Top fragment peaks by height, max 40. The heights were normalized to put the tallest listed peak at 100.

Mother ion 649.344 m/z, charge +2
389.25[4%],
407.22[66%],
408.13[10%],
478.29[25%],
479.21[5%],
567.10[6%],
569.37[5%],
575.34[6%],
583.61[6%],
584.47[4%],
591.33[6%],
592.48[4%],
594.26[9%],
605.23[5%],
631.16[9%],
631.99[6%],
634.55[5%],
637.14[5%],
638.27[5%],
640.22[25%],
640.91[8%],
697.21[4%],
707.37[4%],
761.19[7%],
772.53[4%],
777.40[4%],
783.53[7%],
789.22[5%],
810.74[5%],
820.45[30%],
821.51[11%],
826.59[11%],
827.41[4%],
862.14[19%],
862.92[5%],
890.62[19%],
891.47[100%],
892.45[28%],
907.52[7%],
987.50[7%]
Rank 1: AAPAPIGELAPGSF (highly likely)
Formula: C60H92N14O18
Share of listed intensity explained: 68%
Cleavages seen: 6 of 13
Organism: Homo sapiens
Order not shown by the fragments: A1-A4, G7-E8, P11-F14
Identified fragments: 389.25 (y4-H2O+), 407.22 (y4+), 408.13 (y4+ iso1), 478.29 (y5+), 479.21 (y5+ iso1), 591.33 (y6+), 640.22 (prec-H2O++), 707.37 (b8+), 777.40 (y8+), 820.45 (b9+), 821.51 (b9+ iso1), 890.62 (y9+), 891.47 (b10+), 892.45 (b10+ iso1), 987.50 (y10+)

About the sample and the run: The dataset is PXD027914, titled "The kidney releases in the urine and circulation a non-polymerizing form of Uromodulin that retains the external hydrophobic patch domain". Sample origin: Homo sapiens. Sample details: method: Orbitrap Fusion Lumos, chymotrypsin digest, CID. Enzyme: chymotrypsin. These are CID spectra. The fragment scans are low resolution (about ±0.5 m/z).